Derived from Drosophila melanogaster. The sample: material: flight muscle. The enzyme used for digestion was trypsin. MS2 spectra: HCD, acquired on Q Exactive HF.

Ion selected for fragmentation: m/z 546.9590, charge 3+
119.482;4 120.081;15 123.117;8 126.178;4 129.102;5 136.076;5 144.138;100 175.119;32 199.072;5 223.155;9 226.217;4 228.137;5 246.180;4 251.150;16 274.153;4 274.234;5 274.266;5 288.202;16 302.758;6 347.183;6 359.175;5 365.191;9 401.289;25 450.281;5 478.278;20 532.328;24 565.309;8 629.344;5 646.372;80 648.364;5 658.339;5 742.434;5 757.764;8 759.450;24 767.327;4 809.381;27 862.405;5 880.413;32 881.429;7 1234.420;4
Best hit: HINISEDALNMLIR
Match confidence: near certain
Modifications: none
Chemical formula: C70H119N21O22S
Monoisotopic mass: 1637.8559 Da
Precursor mass error: -0.5 ppm
Matched intensity: 63%
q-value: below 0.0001
From protein: Lon protease homolog, mitochondrial (Lon, Q7KUT2)
Organism: Drosophila melanogaster
Neutral mass: 1637.855 Da
Peak annotations: 175.119 [y1], 223.155 [a2], 251.150 [b2], 274.153 [b5-H2O++], 288.202 [y2], 347.183 [b3-H2O], 359.175 [int. LNM], 365.191 [b3], 401.289 [y3], 450.281 [a4], 478.278 [b4], 532.328 [y4], 565.309 [b5], 629.344 [y5-NH3], 646.372 [y5], 742.434 [y6-NH3], 759.450 [y6], 809.381 [b7], 862.405 [b8-H2O], 880.413 [b8]